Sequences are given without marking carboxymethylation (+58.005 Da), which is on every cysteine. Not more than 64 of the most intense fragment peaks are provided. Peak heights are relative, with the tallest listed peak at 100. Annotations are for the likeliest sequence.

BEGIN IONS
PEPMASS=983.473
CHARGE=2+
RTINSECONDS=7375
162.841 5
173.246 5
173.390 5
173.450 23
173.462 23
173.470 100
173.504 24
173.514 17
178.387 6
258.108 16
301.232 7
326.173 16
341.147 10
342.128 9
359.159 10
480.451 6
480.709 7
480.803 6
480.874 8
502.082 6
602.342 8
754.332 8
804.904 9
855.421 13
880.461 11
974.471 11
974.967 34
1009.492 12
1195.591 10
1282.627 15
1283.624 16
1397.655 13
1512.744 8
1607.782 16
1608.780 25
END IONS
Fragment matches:
258.108,b2
326.173,internal PLD
341.147,b3-H2O
342.128,b3-NH3
359.159,b3
602.342,y4
754.332,b7-NH3
880.461,y6
974.471,precursor-H2O²⁺
974.967,precursor-NH3²⁺
1009.492,y7
1195.591,y9
1282.627,y10
1283.624,y10 iso1
1397.655,y11
1607.782,y13
1608.780,y13 iso1
Possible peptides:
* QETPLDSSVEFMQIWR [very high]
Modified residues: none; Theoretical neutral mass: 1964.9302 Da; Order not shown by the fragments: Q1-E2, P4-L5, S8-V9, F11-M12, Q13-R16

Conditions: The sample was taken from Sus scrofa. Peptides were generated by digestion with trypsin. Mass spectrometer: Orbitrap Fusion.